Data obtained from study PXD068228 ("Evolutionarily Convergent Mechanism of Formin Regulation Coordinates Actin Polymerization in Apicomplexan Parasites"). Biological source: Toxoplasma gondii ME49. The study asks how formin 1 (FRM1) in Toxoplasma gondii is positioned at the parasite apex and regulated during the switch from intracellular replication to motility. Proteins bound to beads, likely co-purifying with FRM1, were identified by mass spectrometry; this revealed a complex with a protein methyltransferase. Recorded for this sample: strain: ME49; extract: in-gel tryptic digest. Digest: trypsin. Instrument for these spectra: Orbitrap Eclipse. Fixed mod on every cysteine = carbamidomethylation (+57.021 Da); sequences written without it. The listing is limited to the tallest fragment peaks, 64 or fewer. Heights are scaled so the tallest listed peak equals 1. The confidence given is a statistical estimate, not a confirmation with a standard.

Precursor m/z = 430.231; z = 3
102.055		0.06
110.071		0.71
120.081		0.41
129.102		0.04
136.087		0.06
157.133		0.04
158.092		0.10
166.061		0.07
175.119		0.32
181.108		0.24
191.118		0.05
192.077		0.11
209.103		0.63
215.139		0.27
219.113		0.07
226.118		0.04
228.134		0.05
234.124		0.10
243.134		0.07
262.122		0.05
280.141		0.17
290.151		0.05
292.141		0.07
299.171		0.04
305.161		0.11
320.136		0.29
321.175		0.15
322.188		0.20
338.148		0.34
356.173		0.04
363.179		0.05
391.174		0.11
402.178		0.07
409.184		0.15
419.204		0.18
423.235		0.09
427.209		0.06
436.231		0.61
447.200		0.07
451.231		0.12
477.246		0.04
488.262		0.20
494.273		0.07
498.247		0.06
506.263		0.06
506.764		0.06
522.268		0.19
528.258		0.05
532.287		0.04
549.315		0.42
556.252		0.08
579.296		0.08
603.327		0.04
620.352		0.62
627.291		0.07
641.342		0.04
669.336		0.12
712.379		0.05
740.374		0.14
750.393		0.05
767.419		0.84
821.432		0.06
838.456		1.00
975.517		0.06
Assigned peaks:
| m/z | ion |
|---|---|
| 175.119 | y1 +R |
| 322.188 | y2 +F |
| 436.231 | y3 +N |
| 549.315 | y4 +L |
| 620.352 | y5 +A |
| 767.419 | y6 +F |
| 838.456 | y7 +A |
| 975.517 | y8 +H |
| 488.262 | y8²⁺ |
| 243.134 | b2 +LE |
| 451.231 | b4 +AH |
| 226.118 | b4²⁺ |
| 522.268 | b5 +A |
| 669.336 | b6 +F |
| 740.374 | b7 +A |
| 158.092 | y1-NH3 |
| 305.161 | y2-NH3 |
| 419.204 | y3-NH3 |
| 532.287 | y4-NH3 |
| 603.327 | y5-NH3 |
| 750.393 | y6-NH3 |
| 821.432 | y7-NH3 |
| 579.296 | y10-H2O²⁺ |
| 215.139 | a2 |
| 423.235 | a4 |
| 494.273 | a5 |
| 641.342 | a6 |
| 712.379 | a7 |
| 181.108 | internal-AH-CO |
| 191.118 | internal-AF-CO |
| 209.103 | internal-AH |
| 219.113 | internal-AF |
| 228.134 | internal-LN |
| 280.141 | internal-AHA |
| 290.151 | internal-AFA |
| 299.171 | internal-ALN |
| 320.136 | internal-EAH-H2O |
| 338.148 | internal-EAH |
| 356.173 | internal-HAF |
| 409.184 | internal-EAHA |
| 427.209 | internal-AHAF |
| 102.055 | imm. E |
| 110.071 | imm. H |
| 120.081 | imm. F |
Putative peptide: LEAHAFALNFR (99%)
Modifications: none; Elemental formula: C60H89N17O15; Explained intensity: 87%; Cleavages seen: 9 of 10; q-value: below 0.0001; Protein match: Formin FRM1 (FRM1, S8F5G6); Location: 4750-4760; Neutral mass: 1287.671 Da; Order not shown by the fragments: L1-E2